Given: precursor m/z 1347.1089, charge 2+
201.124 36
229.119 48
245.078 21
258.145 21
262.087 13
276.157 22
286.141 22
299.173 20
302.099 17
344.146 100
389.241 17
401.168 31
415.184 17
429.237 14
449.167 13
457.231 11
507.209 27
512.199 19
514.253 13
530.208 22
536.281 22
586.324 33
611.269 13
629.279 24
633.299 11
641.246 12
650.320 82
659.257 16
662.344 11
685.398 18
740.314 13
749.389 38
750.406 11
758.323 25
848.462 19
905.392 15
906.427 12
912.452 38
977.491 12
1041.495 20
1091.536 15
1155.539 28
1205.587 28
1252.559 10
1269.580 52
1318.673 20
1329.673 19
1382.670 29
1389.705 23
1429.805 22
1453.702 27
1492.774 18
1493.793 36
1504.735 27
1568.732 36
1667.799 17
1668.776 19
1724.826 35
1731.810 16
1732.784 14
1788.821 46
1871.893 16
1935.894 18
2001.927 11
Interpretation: VEDLGDEFGYDALNNEYVNM[Oxidation]IEK
Conf.: 90%
PTMs: oxidation on M20
Theoretical neutral mass: 2692.1850 Da
Cleavages seen: 20 of 22
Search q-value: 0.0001
Source protein: Heat shock protein 60 (101741707, A0A8R2AFV9)
Position in protein: 492-514
Taxon: Bombyx mori
Residues the ladder does not order: V1-E2, E22-K23
Labelled peaks: 276.16 (y2) | 389.24 (y3) | 536.28 (y4) | 650.32 (y5) | 749.39 (y6) | 912.45 (y7) | 1041.50 (y8) | 1155.54 (y9) | 1269.58 (y10) | 1382.67 (y11) | 1453.70 (y12) | 1568.73 (y13) | 1731.81 (y14) | 1788.82 (y15) | 1935.89 (y16) | 229.12 (b2) | 344.15 (b3) | 457.23 (b4) | 514.25 (b5) | 629.28 (b6) | 758.32 (b7) | 905.39 (b8) | 258.15 (y2-H2O) | 586.32 (y5-CH4SO) | 633.30 (y5-NH3) | 977.49 (y8-CH4SO) | 1091.54 (y9-CH4SO) | 1205.59 (y10-CH4SO) | 1252.56 (y10-NH3) | 1318.67 (y11-CH4SO) | 1389.71 (y12-CH4SO) | 1504.74 (y13-CH4SO) | 1667.80 (y14-CH4SO) | 1724.83 (y15-CH4SO) | 1871.89 (y16-CH4SO) | 611.27 (b6-H2O) | 740.31 (b7-H2O) | 201.12 (a2) | 429.24 (a4) | 245.08 (internal ED) | 262.09 (internal NM[Oxidation]) | 286.14 (internal DLG) | 299.17 (internal ALN) | 302.10 (internal GDE) | 401.17 (internal DLGD) | 415.18 (internal EDLG) | 449.17 (internal GDEF)

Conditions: Material from Bombyx mori was analysed. Recorded for this sample: material: whole animal; time: pupa, day 3 post-pupation; stage: pupa. The digestion used trypsin. Fragmentation: HCD; instrument: Orbitrap Exploris 480.